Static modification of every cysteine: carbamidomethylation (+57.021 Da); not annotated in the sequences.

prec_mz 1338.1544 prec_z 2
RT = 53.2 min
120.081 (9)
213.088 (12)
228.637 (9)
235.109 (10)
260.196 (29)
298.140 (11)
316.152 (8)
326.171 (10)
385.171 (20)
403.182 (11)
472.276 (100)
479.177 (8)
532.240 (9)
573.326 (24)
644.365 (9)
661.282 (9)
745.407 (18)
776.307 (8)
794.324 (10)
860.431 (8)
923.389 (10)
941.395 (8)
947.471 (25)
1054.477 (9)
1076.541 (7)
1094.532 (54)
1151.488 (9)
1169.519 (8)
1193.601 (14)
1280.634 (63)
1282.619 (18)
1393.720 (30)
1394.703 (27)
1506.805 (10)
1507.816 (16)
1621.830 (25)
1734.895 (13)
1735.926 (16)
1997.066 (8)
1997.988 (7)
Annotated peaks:
y2	260.20
y4	472.28
y5	573.33
y6	644.37
y7	745.41
y8	860.43
y9	947.47
y10	1094.53
y11	1193.60
y12	1280.63
y13	1393.72
y14	1506.81
y15	1621.83
y16	1734.90
b3	316.15
b4	403.18
b7	794.32
b8	941.40
b9	1054.48
b10	1169.52
y10-H2O	1076.54
b3-H2O	298.14
b4-H2O	385.17
b5-H2O	532.24
b6-H2O	661.28
b7-H2O	776.31
b8-H2O	923.39
b10-H2O	1151.49
int PD	213.09
int SF	235.11
int PDI	326.17
int SFED	479.18
imm F	120.08
y14 iso1	1507.82
Call: DSLSFEDFLDLLSVFSDTATPDIK
Estimated probability: 0.99
Theoretical neutral mass: 2674.2902 Da; Mass error: +1.5 ppm; Cleavages seen: 17 of 23; From protein: Calcium and integrin-binding protein 1 (CIB1, Q99828); Precursor neutral mass: 2674.294 Da; Order taken from the database: D1-L3, F5-D7, P21-D22, I23-K24

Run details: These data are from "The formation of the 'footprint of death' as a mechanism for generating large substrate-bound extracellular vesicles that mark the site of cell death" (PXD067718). The sample was prepared from Homo sapiens. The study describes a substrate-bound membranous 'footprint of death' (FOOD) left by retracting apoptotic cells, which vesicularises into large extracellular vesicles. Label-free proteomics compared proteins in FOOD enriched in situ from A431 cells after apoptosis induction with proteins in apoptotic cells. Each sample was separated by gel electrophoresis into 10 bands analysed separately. Recorded for this sample: strain: A431; treatment: BH3-mimetic cocktail (ABT-737 plus S63845); dose: 2.5 µM ABT-737, 0.5 µM S63845. enzyme=trypsin. Mass spectrometer Orbitrap Eclipse, fragmentation HCD.